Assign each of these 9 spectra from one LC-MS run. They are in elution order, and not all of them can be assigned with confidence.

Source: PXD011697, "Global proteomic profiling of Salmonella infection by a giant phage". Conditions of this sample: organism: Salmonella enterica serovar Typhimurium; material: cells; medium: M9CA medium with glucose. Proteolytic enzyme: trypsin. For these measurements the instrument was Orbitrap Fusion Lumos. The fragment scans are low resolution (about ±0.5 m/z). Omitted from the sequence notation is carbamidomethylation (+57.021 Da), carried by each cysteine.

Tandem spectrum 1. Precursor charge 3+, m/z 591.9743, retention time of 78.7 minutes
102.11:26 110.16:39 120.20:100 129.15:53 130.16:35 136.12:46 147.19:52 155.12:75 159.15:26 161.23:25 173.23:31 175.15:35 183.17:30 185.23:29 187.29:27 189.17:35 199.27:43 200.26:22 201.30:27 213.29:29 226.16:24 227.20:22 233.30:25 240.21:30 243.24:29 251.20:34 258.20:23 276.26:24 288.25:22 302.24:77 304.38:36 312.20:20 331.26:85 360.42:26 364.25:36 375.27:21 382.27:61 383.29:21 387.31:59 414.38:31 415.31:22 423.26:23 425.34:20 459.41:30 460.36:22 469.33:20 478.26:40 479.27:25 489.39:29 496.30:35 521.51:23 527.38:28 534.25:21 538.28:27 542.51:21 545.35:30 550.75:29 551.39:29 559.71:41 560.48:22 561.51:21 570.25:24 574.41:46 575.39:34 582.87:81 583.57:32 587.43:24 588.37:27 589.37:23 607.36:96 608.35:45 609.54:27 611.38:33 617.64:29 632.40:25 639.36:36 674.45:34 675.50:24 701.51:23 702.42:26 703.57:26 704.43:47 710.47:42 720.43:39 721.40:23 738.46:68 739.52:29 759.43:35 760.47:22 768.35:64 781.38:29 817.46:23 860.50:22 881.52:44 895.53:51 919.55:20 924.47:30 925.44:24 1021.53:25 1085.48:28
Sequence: HLMPQLESVFLM[Oxidation]PSK picked at isotope +1
Estimated confidence: 0.99
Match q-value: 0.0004; Measured neutral mass: 1772.901 Da (M+1 peak)
Fragment assignments: 110.16 imm H, 120.20 imm F, 129.15 y1-H2O, 147.19 y1, 251.20 b2, 304.38 b5^2+, 331.26 y3, 364.25 b3-H2O, 382.27 b3, 383.29 b3 13C, 425.34 b7^2+, 478.26 y4, 527.38 y9^2+, 607.36 b5, 608.35 b5 13C, 702.42 b6-H2O, 720.43 b6, 738.46 y6, 739.52 y6 13C, 924.47 y8

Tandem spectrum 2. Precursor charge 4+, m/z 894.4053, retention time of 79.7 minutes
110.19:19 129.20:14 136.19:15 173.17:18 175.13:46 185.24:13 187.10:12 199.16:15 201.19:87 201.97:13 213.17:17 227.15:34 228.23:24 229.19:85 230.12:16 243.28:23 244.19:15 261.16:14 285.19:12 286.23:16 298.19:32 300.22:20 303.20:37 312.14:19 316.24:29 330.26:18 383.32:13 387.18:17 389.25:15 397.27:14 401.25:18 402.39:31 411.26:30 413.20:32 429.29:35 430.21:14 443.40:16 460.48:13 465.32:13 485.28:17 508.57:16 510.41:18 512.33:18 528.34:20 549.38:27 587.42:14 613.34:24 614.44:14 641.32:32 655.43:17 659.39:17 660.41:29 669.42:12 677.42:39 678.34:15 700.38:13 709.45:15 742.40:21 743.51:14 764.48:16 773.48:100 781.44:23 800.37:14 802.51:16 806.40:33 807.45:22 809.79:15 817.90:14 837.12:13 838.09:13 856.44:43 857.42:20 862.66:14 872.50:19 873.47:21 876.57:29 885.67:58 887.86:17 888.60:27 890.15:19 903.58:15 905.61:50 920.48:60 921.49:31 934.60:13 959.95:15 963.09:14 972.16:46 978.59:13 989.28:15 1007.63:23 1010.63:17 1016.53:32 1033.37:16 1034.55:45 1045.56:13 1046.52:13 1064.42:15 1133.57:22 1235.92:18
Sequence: VESLVPAHCEEGSIDHFFENGDALNEQM[Oxidation]VQR picked at isotope +1
Estimated confidence: 0.95
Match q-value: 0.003; Measured neutral mass: 3573.592 Da (M+1 peak)
Fragment assignments: 110.19 imm H, 175.13 y1, 201.19 a2, 229.19 b2, 285.19 y2-H2O, 286.23 y2-NH3, 298.19 b3-H2O, 303.20 y2, 316.24 b3, 401.25 a4, 402.39 y3, 411.26 b4-H2O, 429.29 b4, 430.21 b4 13C, 528.34 b5, 549.38 y4, 659.39 y5-H2O, 660.41 y5-NH3, 677.42 y5, 678.34 y5 13C, 806.40 y6, 807.45 y6 13C, 885.67 b24^3+, 920.48 y7, 921.49 y7 13C, 1016.53 y26^3+ or y8-NH3, 1133.57 y19^2+

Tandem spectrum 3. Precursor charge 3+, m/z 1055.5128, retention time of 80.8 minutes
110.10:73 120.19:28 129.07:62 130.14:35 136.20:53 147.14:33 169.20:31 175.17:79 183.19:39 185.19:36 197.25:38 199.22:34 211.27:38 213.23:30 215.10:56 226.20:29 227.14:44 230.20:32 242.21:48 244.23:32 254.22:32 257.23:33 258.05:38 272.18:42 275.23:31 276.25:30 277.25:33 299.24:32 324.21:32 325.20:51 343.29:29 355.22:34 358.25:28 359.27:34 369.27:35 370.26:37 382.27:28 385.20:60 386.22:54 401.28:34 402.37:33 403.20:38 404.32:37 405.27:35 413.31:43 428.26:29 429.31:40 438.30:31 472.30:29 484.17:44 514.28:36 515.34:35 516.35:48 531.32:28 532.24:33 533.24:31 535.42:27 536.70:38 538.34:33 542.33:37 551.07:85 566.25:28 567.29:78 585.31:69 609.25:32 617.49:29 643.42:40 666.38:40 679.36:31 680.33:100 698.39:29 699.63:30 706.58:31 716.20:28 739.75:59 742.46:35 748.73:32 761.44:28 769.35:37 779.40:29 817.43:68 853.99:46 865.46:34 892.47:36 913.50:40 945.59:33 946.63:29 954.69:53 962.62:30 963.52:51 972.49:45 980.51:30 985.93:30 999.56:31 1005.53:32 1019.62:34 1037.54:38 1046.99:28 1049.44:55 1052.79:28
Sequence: ELEGHNVLAHLGPEPLSDEFN[Deamidated]GEYLQQK
Estimated confidence: 0.80
Competing matches: ELEGHNVLAHLGPEPLSDEFNGEYLQQK picked at isotope +1 [0.10]
Deamidation and a 13C precursor both add about 1 Da.
Measured neutral mass: 3163.517 Da
Fragment assignments for the first candidate: 110.10 imm H, 120.19 imm F, 136.20 imm Y, 147.14 y1, 215.10 a2, 275.23 y2, 403.20 y3, 429.31 b4, 516.35 y4, 566.25 b5, 679.36 y5, 680.33 b6, 761.44 b7-H2O, 779.40 b7, 853.99 b16^2+, 865.46 y7, 892.47 b8, 962.62 y8-H2O, 963.52 b9, 980.51 y8, 1019.62 b19^2+

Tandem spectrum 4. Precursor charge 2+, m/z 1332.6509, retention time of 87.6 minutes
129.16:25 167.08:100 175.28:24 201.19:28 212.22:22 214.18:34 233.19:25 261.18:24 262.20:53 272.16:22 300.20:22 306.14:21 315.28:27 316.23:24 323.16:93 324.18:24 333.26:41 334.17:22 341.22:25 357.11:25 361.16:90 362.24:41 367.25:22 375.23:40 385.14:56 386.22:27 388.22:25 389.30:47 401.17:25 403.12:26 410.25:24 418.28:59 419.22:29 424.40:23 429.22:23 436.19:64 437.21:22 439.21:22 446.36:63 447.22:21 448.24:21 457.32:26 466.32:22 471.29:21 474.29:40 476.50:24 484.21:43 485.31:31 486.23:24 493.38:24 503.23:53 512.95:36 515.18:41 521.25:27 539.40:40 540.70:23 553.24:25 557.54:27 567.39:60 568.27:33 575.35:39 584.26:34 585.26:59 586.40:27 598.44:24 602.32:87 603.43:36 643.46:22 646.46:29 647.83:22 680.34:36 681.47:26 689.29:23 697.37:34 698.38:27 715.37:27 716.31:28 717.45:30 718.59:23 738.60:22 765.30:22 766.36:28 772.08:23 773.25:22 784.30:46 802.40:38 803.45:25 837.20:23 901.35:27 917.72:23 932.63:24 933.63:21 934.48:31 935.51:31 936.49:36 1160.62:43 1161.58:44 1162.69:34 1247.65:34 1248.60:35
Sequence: VNM[Oxidation]LQYSTYSVISPEGCASILWK picked at isotope +2
Estimated confidence: 0.99
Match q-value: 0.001; Measured neutral mass: 2663.287 Da (M+2 peak)
Fragment assignments: 129.16 y1-H2O, 214.18 b2, 333.26 y2, 361.16 b3, 446.36 y3, 447.22 y3 13C, 457.32 b4-NH3, 474.29 b4, 584.26 b5-H2O, 602.32 b5, 603.43 b5 13C, 646.46 y5, 717.45 y6, 765.30 b6, 934.48 y8, 936.49 b8-NH3, 1160.62 y10, 1247.65 y11

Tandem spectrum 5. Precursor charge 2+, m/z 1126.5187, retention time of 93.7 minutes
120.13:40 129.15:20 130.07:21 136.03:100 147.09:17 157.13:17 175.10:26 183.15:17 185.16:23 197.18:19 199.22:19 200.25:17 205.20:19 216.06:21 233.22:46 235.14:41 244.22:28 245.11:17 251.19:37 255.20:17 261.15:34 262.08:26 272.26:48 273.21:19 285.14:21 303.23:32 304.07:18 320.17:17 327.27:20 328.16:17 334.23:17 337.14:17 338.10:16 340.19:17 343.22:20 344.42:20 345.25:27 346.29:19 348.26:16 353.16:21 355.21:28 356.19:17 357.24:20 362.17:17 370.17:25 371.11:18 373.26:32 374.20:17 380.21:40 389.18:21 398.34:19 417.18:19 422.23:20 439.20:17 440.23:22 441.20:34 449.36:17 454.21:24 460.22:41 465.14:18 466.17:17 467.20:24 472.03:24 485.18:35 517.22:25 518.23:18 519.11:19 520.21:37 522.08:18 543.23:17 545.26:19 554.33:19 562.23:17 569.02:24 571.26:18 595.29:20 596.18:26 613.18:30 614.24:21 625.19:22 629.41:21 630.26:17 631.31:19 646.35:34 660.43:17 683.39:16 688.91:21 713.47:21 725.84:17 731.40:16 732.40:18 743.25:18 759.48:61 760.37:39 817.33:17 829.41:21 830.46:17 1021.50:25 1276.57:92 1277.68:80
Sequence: FSYSQSFEPSAFDLWSTPR
Estimated confidence: 0.99
Error: +0.3 ppm; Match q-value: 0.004; Measured neutral mass: 2251.023 Da
Fragment assignments: 136.03 imm Y, 157.13 y1-H2O, 175.10 y1, 235.14 b2, 272.26 y2, 355.21 y3-H2O, 370.17 a3, 373.26 y3, 380.21 b3-H2O, 460.22 y4, 467.20 b4-H2O, 485.18 b4, 595.29 b5-H2O, 596.18 b5-NH3, 613.18 b5, 646.35 y5, 759.48 y6, 760.37 y6 13C, 829.41 b7-H2O, 1021.50 y8, 1276.57 y11, 1277.68 y11 13C

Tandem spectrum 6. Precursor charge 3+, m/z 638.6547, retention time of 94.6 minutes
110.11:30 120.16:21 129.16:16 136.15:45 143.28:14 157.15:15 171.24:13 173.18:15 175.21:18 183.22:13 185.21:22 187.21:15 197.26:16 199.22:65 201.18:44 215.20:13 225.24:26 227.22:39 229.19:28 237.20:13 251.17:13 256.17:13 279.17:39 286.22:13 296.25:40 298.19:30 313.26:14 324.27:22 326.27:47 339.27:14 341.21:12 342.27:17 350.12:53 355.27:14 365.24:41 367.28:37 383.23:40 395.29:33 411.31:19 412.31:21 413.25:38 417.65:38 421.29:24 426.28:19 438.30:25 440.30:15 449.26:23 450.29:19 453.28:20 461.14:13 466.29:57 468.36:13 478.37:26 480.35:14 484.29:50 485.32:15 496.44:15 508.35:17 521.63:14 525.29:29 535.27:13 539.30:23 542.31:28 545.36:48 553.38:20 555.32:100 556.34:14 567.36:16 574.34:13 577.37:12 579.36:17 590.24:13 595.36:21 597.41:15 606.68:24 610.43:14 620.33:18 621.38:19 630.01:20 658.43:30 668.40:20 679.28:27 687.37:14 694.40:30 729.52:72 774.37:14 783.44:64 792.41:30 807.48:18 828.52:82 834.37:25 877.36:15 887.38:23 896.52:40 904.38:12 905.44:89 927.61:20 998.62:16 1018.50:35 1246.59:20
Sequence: LLN[Deamidated]SEEM[Oxidation]ALLDIAASHVA
Estimated confidence: 0.85
Error: -1.5 ppm; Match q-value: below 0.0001; Measured neutral mass: 1912.942 Da
Fragment assignments: 110.11 imm H, 199.22 a2, 227.22 b2, 324.27 b3-H2O, 326.27 y3, 342.27 b3, 413.25 y4, 484.29 y5, 485.32 y5 13C, 555.32 y6, 556.34 y6 13C, 668.40 y7, 687.37 b6, 783.44 y8, 834.37 b7, 887.38 b8-H2O, 896.52 y9, 905.44 b8, 1018.50 b9, 1246.59 b11

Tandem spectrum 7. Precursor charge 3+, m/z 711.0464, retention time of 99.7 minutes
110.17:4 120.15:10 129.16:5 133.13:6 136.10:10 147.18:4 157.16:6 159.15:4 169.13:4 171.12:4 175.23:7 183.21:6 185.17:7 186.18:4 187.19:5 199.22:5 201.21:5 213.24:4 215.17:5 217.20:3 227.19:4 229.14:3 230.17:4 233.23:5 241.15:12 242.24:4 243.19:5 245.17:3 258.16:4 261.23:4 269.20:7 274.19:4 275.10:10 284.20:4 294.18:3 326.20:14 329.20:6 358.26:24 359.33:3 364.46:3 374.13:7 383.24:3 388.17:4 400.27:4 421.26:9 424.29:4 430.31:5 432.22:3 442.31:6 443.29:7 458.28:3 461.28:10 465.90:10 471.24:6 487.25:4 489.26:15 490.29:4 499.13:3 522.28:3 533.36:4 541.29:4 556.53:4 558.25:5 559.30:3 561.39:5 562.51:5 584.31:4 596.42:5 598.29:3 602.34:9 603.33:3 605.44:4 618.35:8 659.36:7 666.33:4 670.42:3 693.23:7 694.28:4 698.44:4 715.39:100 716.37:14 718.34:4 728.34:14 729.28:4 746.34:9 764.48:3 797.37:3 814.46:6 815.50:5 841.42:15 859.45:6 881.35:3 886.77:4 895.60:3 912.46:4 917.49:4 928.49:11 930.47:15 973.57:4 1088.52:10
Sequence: [Delta:H(2)C(2)]-ELGYLGSLAICNVPGSSLVR
Estimated confidence: 0.85
Error: +1.4 ppm; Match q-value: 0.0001; Measured neutral mass: 2130.117 Da
Fragment assignments: 136.10 imm Y, 241.15 a2, 269.20 b2, 274.19 y2, 326.20 b3, 358.26 y7^2+, 461.28 a4, 465.90 b9^2+, 471.24 b4-H2O, 489.26 b4, 490.29 b4 13C, 561.39 y5, 584.31 b5-H2O, 602.34 b5, 603.33 b5 13C, 618.35 y6, 715.39 y7, 716.37 y7 13C, 746.34 b7, 814.46 y8, 841.42 b8-H2O, 859.45 b8, 912.46 b9-H2O, 928.49 y9, 930.47 b9, 1088.52 y10

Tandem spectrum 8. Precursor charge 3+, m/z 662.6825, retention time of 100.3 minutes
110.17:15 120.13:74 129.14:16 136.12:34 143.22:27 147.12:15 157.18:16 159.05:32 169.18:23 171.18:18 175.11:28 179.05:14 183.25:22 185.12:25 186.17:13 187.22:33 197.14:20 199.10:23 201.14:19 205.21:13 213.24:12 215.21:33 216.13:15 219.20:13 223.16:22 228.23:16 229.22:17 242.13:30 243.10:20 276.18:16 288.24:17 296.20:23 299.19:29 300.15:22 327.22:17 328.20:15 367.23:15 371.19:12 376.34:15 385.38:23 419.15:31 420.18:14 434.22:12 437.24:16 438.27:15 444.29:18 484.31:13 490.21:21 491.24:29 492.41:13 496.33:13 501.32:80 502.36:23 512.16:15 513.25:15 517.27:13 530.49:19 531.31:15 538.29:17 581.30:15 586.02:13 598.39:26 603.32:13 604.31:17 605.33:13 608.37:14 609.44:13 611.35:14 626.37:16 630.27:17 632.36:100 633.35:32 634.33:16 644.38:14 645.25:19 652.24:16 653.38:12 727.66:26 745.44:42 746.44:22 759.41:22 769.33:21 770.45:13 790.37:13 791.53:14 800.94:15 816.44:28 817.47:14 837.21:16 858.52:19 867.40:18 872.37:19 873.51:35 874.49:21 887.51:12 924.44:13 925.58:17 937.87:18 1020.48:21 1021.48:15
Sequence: YYGGAVSAPVFGAIMGGVLR picked at isotope +1
Estimated confidence: 0.99
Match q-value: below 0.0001; Measured neutral mass: 1985.026 Da (M+1 peak)
Fragment assignments: 120.13 imm F, 136.12 imm Y, 175.11 y1, 288.24 y2, 299.19 a2, 327.22 b2, 444.29 y4, 501.32 y5, 502.36 y5 13C, 512.16 b5, 611.35 b6, 632.36 y6, 633.35 y6 13C, 644.38 y13^2+, 745.44 y7, 746.44 y7 13C, 769.33 b8, 770.45 b8 13C, 816.44 y8, 817.47 y8 13C, 873.51 y9, 874.49 y9 13C, 1020.48 y10, 1021.48 y10 13C

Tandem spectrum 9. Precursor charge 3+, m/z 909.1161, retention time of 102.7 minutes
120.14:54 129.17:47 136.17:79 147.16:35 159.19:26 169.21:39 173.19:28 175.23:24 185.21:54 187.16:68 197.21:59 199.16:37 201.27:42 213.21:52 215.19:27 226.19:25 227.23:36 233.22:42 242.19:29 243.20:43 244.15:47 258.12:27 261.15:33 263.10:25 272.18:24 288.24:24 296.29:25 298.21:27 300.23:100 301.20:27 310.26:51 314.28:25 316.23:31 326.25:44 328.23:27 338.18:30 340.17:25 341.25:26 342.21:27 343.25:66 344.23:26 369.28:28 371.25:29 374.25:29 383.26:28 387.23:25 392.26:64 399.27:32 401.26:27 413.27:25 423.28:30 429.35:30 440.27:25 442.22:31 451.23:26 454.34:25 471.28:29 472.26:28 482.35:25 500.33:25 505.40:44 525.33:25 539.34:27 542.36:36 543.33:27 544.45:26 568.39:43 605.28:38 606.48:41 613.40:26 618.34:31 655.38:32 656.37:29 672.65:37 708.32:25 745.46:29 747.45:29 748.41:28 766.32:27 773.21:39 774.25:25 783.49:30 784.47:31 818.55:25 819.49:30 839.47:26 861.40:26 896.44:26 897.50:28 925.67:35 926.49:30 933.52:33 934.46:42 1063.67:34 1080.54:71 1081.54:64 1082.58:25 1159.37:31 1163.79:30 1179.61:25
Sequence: MGPGQALQLFDGSNQVFDAEIISASK picked at isotope +2
Estimated confidence: 0.90
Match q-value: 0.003; Measured neutral mass: 2724.326 Da (M+2 peak)
Fragment assignments: 120.14 imm F, 129.17 y1-H2O, 147.16 y1, 258.12 a3, 288.24 y3-NH3, 343.25 b4, 374.25 y4-H2O or y7^2+, 392.26 y4, 471.28 b5, 505.40 y5, 525.33 b6-NH3, 542.36 b6, 618.34 y6, 655.38 b7, 747.45 y7, 766.32 b8-NH3, 773.21 b15^2+, 783.49 b8 or y15^2+, 818.55 y8, 896.44 b9, 933.52 y9, 1080.54 y10, 1179.61 y11